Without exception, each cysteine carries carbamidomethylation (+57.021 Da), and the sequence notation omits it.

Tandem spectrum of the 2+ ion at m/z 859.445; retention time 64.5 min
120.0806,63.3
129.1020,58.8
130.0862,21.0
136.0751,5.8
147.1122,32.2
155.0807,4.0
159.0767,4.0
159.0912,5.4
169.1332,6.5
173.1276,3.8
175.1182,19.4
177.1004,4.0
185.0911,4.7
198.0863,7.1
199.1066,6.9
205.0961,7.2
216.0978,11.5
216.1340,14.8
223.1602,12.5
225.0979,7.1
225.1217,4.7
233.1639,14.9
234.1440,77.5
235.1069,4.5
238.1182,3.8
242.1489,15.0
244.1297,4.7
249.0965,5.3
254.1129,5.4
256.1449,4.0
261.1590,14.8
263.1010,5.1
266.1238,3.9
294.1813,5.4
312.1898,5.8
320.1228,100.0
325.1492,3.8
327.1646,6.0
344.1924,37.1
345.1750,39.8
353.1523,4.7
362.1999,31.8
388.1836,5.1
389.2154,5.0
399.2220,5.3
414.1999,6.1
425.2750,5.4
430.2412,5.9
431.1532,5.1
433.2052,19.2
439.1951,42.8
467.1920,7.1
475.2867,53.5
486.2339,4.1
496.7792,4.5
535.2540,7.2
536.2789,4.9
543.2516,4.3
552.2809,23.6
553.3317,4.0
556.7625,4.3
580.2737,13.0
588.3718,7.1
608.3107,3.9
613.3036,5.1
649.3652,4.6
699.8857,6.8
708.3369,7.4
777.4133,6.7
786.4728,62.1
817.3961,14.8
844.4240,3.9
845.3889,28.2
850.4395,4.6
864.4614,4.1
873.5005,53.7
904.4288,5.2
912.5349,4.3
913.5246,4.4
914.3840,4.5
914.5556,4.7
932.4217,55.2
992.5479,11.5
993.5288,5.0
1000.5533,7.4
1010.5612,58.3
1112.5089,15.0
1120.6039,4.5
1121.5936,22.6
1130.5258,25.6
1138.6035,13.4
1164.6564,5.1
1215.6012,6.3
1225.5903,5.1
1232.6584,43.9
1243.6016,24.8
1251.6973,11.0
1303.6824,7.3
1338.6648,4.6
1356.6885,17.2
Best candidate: FGDFLQHSPTILQSK 99%
PTMs: none
Chemical formula: C79H120N20O23
Monoisotopic mass: 1716.8835 Da
Source protein: Kinesin-like protein KIF20B (Kif20b, Q80WE4)
Residues: 1687-1701
Order not shown by the fragments: F1-G2, P9-T10
Peak identities:
b3+: 320.1228
y2+: 234.1440
immonium F: 120.0806
y7+: 786.4728
y1-H2O+: 129.1020
y9+: 1010.5612
b8+: 932.4217
y8+: 873.5005
y4+: 475.2867
a4+: 439.1951
y3-NH3+: 345.1750
y3-H2O+: 344.1924
y1+: 147.1122
y3+: 362.1999
b7+: 845.3889
b10+: 1130.5258
b11+: 1243.6016
a5+: 552.2809
y10-NH3+: 1121.5936
y1-NH3+: 130.0862
GDFL internal: 433.2052
b12+: 1356.6885
LQ internal: 242.1489
b10-H2O+: 1112.5089
FL-CO internal: 233.1639
a7+: 817.3961
y2-H2O+: 216.1340
FL internal: 261.1590
y10+: 1138.6035
b5+: 580.2737
y9-H2O+: 992.5479
QS internal: 216.0978
y11+: 1251.6973
b6+: 708.3369
b2+: 205.0961
QS-H2O internal: 198.0863
HS internal: 225.0979
y5+: 588.3718
b4+: 467.1920
PT internal: 199.1066
y12++: 699.8857
b7-H2O++: 414.1999
PTI internal: 312.1898
PTIL internal: 425.2750
PTI-H2O internal: 294.1813
SPTI internal: 399.2220
a8+: 904.4288
DF internal: 263.1010
b11-H2O+: 1225.5903
b11-H2O++: 613.3036
y9-NH3+: 993.5288
FLQ internal: 389.2154
SP internal: 185.0911
QHS internal: 353.1523
b12-H2O+: 1338.6648
prec-H2O++: 850.4395
y10-H2O+: 1120.6039
y9-H2O++: 496.7792
DF-CO internal: 235.1069
b10-H2O++: 556.7625
a2+: 177.1004
PTILQ internal: 553.3317
QH internal: 266.1238

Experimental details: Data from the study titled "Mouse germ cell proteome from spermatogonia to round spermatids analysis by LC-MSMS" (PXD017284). The biological material was derived from Mus musculus. Proteins were proteolysed with trypsin. The spectra come from Q Exactive HF, and fragmentation was by HCD.